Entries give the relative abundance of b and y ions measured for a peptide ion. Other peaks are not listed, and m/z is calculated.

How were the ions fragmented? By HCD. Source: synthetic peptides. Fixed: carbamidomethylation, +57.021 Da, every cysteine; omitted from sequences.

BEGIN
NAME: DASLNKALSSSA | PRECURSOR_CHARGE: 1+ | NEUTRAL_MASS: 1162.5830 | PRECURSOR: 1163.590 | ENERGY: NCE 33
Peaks
187.07 <8%> [b2]
264.12 <1%> [y3]
274.10 <48%> [b3]
387.19 <15%> [b4]
464.24 <2%> [y5]
501.23 <24%> [b5]
535.27 <2%> [y6]
629.33 <15%> [b6]
663.37 <24%> [y7]
700.36 <100%> [b7]
777.41 <12%> [y8]
813.45 <35%> [b8]
890.49 <2%> [y9]
900.48 <8%> [b9]
987.51 <4%> [b10]
1048.56 <3%> [y11]
1074.54 <2%> [b11]
END

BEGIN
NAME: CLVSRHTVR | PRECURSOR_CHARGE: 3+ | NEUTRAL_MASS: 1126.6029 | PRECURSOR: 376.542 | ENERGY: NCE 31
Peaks
175.12 <22%> [y1]
256.65 <4%> [y4++]
274.12 <5%> [b2]
274.19 <3%> [y2]
334.70 <3%> [y5++]
375.24 <8%> [y3]
378.22 <36%> [y6++]
427.75 <100%> [y7++]
484.29 <42%> [y8++]
512.29 <14%> [y4]
END

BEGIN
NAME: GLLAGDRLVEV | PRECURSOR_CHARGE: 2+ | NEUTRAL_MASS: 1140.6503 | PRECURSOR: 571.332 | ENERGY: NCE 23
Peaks
118.09 <13%> [y1]
171.11 <22%> [b2]
247.13 <32%> [y2]
284.20 <57%> [b3]
346.20 <6%> [y3]
355.23 <25%> [b4]
398.74 <5%> [b8++]
412.26 <3%> [b5]
429.74 <2%> [y8++]
448.27 <10%> [b9++]
486.28 <41%> [y9++]
512.79 <29%> [b10++]
527.28 <1%> [b6]
615.38 <3%> [y5]
683.38 <4%> [b7]
730.41 <8%> [y6]
787.43 <89%> [y7]
796.47 <21%> [b8]
858.47 <97%> [y8]
895.54 <100%> [b9]
971.55 <29%> [y9]
1024.58 <30%> [b10]
END

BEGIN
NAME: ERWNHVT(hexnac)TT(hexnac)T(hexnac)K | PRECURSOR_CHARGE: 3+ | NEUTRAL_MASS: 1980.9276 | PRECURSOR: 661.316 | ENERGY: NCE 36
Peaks
147.11 <54%> [y1]
286.15 <29%> [b2]
362.17 <40%> [b5++]
411.70 <28%> [b6++]
586.27 <44%> [b4]
723.33 <89%> [b5]
822.40 <100%> [b6]
1126.53 <11%> [b7]
1227.58 <16%> [b8]
END

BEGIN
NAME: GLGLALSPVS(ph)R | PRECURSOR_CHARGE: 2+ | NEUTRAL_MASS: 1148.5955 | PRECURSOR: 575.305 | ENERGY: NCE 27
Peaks
171.11 <24%> [b2]
175.12 <9%> [y1]
228.13 <68%> [b3]
341.22 <26%> [b4]
342.12 <5%> [y2]
412.26 <51%> [b5]
525.34 <24%> [b6]
538.24 <40%> [y4]
546.79 <4%> [y10++]
612.37 <11%> [b7]
625.27 <91%> [y5]
738.35 <77%> [y6]
809.39 <100%> [y7]
922.48 <9%> [y8]
979.50 <22%> [y9]
END

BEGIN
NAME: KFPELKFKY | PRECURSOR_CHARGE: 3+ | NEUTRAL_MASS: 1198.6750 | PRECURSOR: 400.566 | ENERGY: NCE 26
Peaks
182.08 <17%> [y1]
276.17 <22%> [b2]
293.17 <6%> [y4++]
310.18 <7%> [y2]
349.72 <58%> [y5++]
372.23 <15%> [b6++]
373.22 <2%> [b3]
414.24 <1%> [y6++]
445.76 <6%> [b7++]
457.24 <30%> [y3]
462.76 <100%> [y7++]
502.27 <17%> [b4]
509.81 <5%> [b8++]
536.30 <58%> [y8++]
585.34 <18%> [y4]
615.35 <9%> [b5]
698.42 <8%> [y5]
743.45 <8%> [b6]
827.47 <7%> [y6]
890.51 <3%> [b7]
924.52 <4%> [y7]
END